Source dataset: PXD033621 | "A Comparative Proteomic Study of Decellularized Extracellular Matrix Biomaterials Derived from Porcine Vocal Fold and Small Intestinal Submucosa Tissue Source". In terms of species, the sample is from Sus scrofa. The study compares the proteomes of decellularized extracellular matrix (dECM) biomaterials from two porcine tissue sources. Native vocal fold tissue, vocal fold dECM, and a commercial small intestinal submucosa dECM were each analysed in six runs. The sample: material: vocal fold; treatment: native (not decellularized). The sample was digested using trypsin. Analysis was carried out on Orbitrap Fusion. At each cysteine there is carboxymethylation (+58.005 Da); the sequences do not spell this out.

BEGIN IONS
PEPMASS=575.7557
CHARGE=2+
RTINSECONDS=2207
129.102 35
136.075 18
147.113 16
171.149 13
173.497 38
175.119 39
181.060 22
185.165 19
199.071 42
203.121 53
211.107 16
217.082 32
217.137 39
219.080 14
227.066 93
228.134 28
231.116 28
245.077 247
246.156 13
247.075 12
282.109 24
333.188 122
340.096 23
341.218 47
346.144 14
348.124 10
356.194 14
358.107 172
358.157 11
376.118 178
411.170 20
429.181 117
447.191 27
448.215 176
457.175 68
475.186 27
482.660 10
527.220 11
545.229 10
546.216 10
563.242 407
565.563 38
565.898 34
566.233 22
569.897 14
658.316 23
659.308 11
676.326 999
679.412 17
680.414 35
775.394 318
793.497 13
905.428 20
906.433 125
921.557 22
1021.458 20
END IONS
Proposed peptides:
1. EDMVLDDSAR (prob. 99%)
Molecular formula: C45H75N13O20S; Error: -0.3 ppm; Bond coverage: 9 of 9; Order not shown by the fragments: none
What each peak is: 175.12 y1, 246.16 y2, 333.19 y3, 448.22 y4, 563.24 y5, 676.33 y6, 775.39 y7, 906.43 y8, 1021.46 y9, 245.08 b2, 376.12 b3, 475.19 b4, 545.23 y5-H2O, 546.22 y5-NH3, 658.32 y6-H2O, 227.07 b2-H2O, 358.11 b3-H2O, 457.18 b4-H2O, 217.08 a2, 348.12 a3, 447.19 a4, 203.12 int MV-CO, 219.08 int DM-CO, 231.12 int MV, 247.08 int DM, 346.14 int DMV